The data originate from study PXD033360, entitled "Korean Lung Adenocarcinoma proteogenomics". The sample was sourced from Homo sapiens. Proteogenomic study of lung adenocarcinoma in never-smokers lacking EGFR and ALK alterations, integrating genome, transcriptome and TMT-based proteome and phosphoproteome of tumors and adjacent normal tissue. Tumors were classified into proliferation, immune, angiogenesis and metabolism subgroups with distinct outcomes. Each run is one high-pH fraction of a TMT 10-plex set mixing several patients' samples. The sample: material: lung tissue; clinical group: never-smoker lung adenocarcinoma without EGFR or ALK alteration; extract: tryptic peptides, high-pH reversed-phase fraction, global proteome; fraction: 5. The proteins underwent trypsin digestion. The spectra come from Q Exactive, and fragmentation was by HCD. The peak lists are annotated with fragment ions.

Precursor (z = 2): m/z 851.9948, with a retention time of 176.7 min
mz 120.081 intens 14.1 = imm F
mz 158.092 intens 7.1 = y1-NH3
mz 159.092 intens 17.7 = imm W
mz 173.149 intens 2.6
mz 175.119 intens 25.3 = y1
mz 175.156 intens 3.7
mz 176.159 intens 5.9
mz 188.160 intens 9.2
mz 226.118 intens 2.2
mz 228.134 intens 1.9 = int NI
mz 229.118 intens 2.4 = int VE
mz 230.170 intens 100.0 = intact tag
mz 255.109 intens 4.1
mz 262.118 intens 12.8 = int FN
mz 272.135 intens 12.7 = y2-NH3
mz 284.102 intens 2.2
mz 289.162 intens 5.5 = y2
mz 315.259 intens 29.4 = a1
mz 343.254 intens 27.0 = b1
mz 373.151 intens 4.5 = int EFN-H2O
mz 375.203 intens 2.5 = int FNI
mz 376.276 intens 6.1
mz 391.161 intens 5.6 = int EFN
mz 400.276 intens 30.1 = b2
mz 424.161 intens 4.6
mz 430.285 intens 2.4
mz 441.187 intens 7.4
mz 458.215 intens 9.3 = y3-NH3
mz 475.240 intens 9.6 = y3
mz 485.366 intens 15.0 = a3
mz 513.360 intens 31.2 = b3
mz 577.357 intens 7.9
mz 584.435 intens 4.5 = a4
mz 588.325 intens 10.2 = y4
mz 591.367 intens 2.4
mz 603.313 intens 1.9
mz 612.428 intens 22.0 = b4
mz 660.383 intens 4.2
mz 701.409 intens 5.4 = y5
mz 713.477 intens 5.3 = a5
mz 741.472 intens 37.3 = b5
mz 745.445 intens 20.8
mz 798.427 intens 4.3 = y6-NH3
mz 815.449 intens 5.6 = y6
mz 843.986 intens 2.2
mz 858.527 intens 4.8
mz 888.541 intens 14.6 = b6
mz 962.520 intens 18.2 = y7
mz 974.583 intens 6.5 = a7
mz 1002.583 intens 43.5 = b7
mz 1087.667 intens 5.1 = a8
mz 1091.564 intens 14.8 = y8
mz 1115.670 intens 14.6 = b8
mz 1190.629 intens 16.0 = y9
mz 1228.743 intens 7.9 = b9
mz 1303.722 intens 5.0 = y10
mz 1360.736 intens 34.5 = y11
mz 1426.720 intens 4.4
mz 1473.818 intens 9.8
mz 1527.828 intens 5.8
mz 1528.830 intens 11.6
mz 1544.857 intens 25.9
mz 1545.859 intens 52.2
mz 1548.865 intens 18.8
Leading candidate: [+229.1629]-LGLVEFNILWNR, probability 0.99
Calculated mass: 1701.9769 Da
Intensity explained: 74%
Protein match: Calpain-1 catalytic subunit (CAPN1, P07384)